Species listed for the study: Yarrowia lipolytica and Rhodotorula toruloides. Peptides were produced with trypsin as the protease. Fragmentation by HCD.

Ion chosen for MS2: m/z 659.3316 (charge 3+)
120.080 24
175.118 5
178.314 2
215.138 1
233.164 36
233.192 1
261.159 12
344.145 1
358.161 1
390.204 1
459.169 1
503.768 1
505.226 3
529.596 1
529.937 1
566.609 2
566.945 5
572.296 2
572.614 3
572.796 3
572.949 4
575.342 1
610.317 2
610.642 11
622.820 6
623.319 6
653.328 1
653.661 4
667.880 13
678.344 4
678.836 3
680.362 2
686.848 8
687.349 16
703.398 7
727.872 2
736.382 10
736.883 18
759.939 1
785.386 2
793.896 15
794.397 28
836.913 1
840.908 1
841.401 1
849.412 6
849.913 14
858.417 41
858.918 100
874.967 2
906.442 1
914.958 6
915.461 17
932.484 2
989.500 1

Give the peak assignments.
[(175.118, "y1 +R"), (575.342, "y4 +PFR"), (503.768, "y8^2+"), (572.296, "y9^2+ +H"), (622.820, "y10^2+ +T"), (686.848, "y11^2+ +Q"), (736.382, "y12^2+ +V"), (793.896, "y13^2+ +D"), (529.596, "y13^3+"), (858.417, "y14^2+ +E"), (572.614, "y14^3+"), (914.958, "y15^2+ +L"), (261.159, "b2 +FL"), (390.204, "b3 +E"), (505.226, "b4 +D"), (989.500, "y8-NH3"), (727.872, "y12-NH3^2+"), (785.386, "y13-NH3^2+"), (849.412, "y14-H2O^2+"), (906.442, "y15-NH3^2+"), (233.164, "a2"), (653.328, "parent-H2O^3+"), (653.661, "parent-NH3^3+"), (344.145, "int. EDV"), (358.161, "int. LED"), (120.080, "imm F"), (572.796, "y9^2+ 13C"), (572.949, "y14^3+ 13C"), (623.319, "y10^2+ 13C"), (736.883, "y12^2+ 13C"), (794.397, "y13^2+ 13C")]

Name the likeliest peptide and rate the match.
FLEDVQTHTQCVPFRR (confidence 0.99)